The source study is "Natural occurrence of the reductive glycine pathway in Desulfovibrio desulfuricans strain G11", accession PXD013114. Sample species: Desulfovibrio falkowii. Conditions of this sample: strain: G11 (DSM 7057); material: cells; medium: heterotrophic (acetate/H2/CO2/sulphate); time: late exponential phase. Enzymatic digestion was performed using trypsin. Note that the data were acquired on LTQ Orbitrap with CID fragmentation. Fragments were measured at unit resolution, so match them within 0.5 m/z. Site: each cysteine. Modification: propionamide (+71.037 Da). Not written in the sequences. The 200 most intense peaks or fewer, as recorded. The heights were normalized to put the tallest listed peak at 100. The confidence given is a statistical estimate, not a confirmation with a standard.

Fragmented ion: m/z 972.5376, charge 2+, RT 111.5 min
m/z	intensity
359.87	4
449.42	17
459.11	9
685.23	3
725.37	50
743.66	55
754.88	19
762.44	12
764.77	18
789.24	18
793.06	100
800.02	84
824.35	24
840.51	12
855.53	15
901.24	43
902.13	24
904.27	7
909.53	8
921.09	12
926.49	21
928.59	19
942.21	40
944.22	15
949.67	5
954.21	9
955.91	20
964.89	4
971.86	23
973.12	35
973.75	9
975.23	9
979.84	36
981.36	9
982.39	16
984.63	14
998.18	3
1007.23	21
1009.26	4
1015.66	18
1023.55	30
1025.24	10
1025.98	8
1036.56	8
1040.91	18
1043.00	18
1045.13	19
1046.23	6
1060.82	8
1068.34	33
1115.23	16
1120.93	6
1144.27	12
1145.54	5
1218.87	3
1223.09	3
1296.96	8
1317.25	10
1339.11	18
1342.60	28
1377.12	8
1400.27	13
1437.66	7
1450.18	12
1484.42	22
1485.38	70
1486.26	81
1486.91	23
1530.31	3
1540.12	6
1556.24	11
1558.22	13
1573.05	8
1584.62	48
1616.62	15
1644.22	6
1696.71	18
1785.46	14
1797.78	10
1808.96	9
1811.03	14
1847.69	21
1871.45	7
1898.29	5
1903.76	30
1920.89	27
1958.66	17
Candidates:
#1 VFIVPADSTLTPQDVLTK | very high, 98%
Molecular formula: C89H146N20O28; Mass error: -0.5 ppm; Explained intensity: 33%; Bonds covered: 9 of 17; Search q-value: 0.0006
Ion assignments: 800.02 y7, 901.24 y8, 1115.23 y10, 1317.25 y12, 1485.38 y14, 743.66 y14^2, 1584.62 y15, 793.06 y15^2, 359.87 b3, 459.11 b4, 1144.27 b11, 1484.42 b14, 1696.71 b16, 1797.78 b17, 685.23 y6-H2O, 1025.24 b10-H2O, 902.13 y8 iso1